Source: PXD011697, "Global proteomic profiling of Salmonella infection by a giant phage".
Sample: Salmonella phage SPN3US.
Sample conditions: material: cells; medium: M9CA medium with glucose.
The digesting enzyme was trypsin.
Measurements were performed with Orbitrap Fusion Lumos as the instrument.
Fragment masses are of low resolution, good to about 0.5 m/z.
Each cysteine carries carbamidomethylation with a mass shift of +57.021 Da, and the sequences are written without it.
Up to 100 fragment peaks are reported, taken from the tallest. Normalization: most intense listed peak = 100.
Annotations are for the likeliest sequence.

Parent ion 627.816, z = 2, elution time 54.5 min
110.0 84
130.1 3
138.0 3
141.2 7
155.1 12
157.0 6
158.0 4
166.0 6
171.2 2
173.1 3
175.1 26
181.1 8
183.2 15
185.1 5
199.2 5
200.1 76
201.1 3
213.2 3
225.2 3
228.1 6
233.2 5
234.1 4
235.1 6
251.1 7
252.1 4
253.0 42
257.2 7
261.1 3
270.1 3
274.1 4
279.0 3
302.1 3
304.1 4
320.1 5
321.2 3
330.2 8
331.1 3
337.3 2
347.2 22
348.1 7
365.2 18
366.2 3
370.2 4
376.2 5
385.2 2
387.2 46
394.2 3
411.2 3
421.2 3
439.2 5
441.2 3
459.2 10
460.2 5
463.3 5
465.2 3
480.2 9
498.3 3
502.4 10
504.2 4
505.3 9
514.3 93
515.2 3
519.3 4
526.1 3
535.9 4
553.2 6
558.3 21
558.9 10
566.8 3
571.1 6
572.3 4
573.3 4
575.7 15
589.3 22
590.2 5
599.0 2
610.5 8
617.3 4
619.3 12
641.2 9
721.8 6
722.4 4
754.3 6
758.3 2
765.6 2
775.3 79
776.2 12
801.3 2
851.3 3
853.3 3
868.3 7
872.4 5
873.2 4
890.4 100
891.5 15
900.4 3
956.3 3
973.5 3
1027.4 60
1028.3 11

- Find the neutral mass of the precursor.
  1253.617 Da, the result of (m/z minus 1.00728) times 2.

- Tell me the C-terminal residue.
  It is arginine (R).

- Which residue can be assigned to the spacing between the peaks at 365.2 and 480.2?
  Subtraction gives 115.0, which matches the residue mass of aspartate (D) (115.0).

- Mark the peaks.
  890.4 -> y7; 514.3 -> y8++; 110.0 -> Imm-H; 775.3 -> y6; 200.1 -> a2; 1027.4 -> y8; 387.2 -> y3; 175.1 -> y1; 589.3 -> y5; 347.2 -> b3-H2O; 365.2 -> b3; 891.5 -> y7 M+1; 776.2 -> y6 M+1; 1028.3 -> y8 M+1; 502.4 -> y4; 505.3 -> y8-H2O++; 480.2 -> b4; 868.3 -> b7; 228.1 -> b2; 590.2 -> y5 M+1; 463.3 -> b4-NH3; 872.4 -> y7-H2O; 274.1 -> y2; 370.2 -> y3-NH3; 366.2 -> b3 M+1; 851.3 -> b7-NH3; 758.3 -> y6-NH3; 337.3 -> a3

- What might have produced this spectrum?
  1. NIHDWSDLVR [0.99]